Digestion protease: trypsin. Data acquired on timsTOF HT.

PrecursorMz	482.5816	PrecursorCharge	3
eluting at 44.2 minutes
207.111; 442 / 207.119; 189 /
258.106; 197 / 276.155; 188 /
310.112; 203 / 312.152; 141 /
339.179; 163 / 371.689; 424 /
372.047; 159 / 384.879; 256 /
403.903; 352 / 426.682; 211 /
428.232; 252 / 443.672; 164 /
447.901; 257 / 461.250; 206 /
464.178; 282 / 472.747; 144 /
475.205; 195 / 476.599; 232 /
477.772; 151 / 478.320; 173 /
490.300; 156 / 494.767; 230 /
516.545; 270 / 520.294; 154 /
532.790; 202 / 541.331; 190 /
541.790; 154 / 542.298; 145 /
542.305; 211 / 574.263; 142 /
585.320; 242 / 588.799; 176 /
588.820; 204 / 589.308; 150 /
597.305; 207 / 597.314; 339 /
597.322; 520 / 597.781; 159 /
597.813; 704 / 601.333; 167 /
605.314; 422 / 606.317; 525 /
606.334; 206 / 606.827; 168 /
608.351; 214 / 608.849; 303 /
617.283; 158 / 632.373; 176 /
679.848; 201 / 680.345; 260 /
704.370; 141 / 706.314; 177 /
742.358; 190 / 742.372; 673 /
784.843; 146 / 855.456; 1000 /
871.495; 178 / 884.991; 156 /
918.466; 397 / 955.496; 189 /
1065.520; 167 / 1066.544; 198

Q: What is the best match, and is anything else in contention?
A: SFEQVLHDTIEK
Assignment confidence: 0.99
Other contenders: nothing close

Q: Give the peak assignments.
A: 207.111 a2+, 276.155 y2+, 371.689 y6++, 428.232 y7++, 532.790 y9-H2O++, 541.790 y9++, 597.314 y10-H2O++, 605.314 y5+, 606.317 y10++, 679.848 y11++, 680.345 y11++ 13C, 742.372 y6+, 855.456 y7+

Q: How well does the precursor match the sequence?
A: The theoretical m/z is 482.5805, which gives an error of +2.2 ppm.

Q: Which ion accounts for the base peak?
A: The peak at m/z 855.456 is y7+: the last 7 residues (LHDTIEK), charge 1+.

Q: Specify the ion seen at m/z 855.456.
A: At m/z 855.456: y7+, corresponding to the last 7 residues (LHDTIEK), charge 1+.